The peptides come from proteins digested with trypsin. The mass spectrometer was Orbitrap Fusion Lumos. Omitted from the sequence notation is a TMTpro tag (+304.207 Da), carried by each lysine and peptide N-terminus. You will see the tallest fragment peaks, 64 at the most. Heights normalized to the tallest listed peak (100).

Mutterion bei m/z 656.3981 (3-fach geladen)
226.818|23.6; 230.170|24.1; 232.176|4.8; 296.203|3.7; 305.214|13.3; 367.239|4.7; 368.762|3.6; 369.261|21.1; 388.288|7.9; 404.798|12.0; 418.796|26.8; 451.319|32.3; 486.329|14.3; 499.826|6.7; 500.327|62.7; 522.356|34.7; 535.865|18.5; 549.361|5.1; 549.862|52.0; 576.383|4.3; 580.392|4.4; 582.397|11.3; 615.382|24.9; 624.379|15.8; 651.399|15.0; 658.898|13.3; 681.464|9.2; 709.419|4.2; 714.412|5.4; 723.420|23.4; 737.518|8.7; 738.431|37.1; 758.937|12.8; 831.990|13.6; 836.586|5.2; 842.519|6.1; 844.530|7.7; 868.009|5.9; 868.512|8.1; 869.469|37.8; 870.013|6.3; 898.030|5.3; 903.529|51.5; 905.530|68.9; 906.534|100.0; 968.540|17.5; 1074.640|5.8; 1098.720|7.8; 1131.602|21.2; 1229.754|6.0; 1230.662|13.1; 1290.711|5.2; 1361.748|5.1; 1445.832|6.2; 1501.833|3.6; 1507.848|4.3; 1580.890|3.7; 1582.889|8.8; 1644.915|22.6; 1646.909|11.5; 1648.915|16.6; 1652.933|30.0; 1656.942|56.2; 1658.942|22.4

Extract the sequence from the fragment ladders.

The uncharged mass of the precursor at m/z 656.3981 (3+) is 1966.172 Da.

Beginning at water plus a proton (19.018), read the y ions from the C-terminus:
y1 451.319: +432.301 = K(+304.21)
y2 522.356: +71.037 = A
y3 651.399: +129.043 = E
y4 738.431: +87.032 = S
y5 869.469: +131.038 = M
y6 968.540: +99.071 = V
y7 1131.602: +163.062 = Y
y8 1230.662: +99.060 = V
Delta mass, final y ion to intact peptide (MH+): 736.52 = K(+304.21) with the terminal +304.21

b series, read from the N-terminus, beginning at a proton (1.007):
b1 737.518: +736.511 = K(+304.21) with the terminal +304.21
b2 836.586: +99.068 = V
b4 1098.720: +262.134 = a gap, perhaps V + Y
b5 1229.754: +131.034 = M
b7 1445.832: +216.078 = a gap, perhaps C + L/I, or D + T, or E + S
Gap between the last b ion and the whole peptide (MH+, less water): 503.34 = a gap, perhaps A + K(+304.21)

Spectrum assigned to KVYVMSEAK (calc. 1966.174 Da).

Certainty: 99%
Identified fragments: b3^2+ = 500.327, b4^2+ = 549.862, y5 = 869.469, y4 = 738.431, y2 = 522.356, y1 = 451.319, b2^2+ = 418.796, b5^2+ = 615.382, b7^2+ = 723.420, y7 = 1131.602, b1^2+ = 369.261, y6 = 968.540, y3 = 651.399, intact tag = 305.214, b6^2+ = 658.898, y8 = 1230.662, b8^2+ = 758.937, b1 = 737.518, b4 = 1098.720, b7 = 1445.832, b5 = 1229.754, b7-H2O^2+ = 714.412, b2 = 836.586